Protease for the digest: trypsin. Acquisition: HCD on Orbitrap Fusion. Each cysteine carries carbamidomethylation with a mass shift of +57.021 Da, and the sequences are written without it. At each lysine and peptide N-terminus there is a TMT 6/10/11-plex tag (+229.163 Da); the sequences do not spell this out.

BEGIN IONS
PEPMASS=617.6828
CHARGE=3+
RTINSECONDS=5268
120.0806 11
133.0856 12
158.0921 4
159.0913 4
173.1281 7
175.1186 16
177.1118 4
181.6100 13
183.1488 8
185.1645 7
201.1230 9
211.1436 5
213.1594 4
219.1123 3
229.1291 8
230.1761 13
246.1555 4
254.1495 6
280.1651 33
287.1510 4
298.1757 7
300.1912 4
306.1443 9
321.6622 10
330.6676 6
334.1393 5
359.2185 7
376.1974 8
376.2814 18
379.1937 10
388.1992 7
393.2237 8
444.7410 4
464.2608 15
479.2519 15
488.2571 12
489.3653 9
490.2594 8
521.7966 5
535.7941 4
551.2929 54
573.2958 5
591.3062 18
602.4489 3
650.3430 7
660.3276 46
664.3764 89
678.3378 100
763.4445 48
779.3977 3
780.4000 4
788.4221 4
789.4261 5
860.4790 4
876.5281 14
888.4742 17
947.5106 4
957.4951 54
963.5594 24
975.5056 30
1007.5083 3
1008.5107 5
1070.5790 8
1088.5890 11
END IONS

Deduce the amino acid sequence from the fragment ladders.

Precursor: m/z 617.6828; charge: 3+; neutral mass: 1850.027 Da.

Series: y; read from: C-terminus; start: water plus a proton (19.018):
y1 175.1186: +156.1008 = R
y2 246.1555: +71.0369 = A
y3 393.2237: +147.0682 = F
y4 464.2608: +71.0371 = A
y5 551.2929: +87.0321 = S
y6 664.3764: +113.0835 = L/I
y7 763.4445: +99.0681 = V
y8 876.5281: +113.0836 = L/I
y9 963.5594: +87.0313 = S
Delta mass, final y ion to intact peptide (MH+): 887.47 = unidentified residues

b ladder (N-terminus first), start = proton (1.007):
b ion 591.3062: +590.2989 = unidentified residues
b ion 678.3378: +87.0316 = S
b ion 888.4742: +210.1364 = a gap consistent with L/I + P
b ion 975.5056: +87.0314 = S
b ion 1088.5890: +113.0834 = L/I

Result: (590.2989 Da)S(210.1364 Da)SLVLSAFAR, incomplete where a mass is shown. Mass does not tell L from I, so L stands for either.

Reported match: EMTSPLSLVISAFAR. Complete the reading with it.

- (tmt)-EMT: calculated 590.294, observed 590.2989
- PL: calculated 210.137, observed 210.1364
Calculated mass 1850.017 Da; observed 1850.027 Da.

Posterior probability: 99%
Assigned peaks: y1 = 175.12, y2 = 246.16, y3 = 393.22, y4 = 464.26, y5 = 551.29, y6 = 664.38, y7 = 763.44, y8 = 876.53, y9 = 963.56, b3 = 591.31, b4 = 678.34, b6 = 888.47, b7 = 975.51, b8 = 1088.59, y1-NH3 = 158.09, y2-NH3 = 229.13, y3-NH3 = 376.20, b4-H2O = 660.33, b7-H2O = 957.50, b8-H2O = 1070.58, a6 = 860.48, a7 = 947.51, internal LS-CO = 173.13, internal PL-CO = 183.15, internal LV-CO = 185.16, internal LS = 201.12, internal PL = 211.14, internal LV = 213.16, internal AF = 219.11, internal SPL-H2O = 280.17, internal SPL = 298.18, internal SLV = 300.19, internal SAF = 306.14, F immonium = 120.08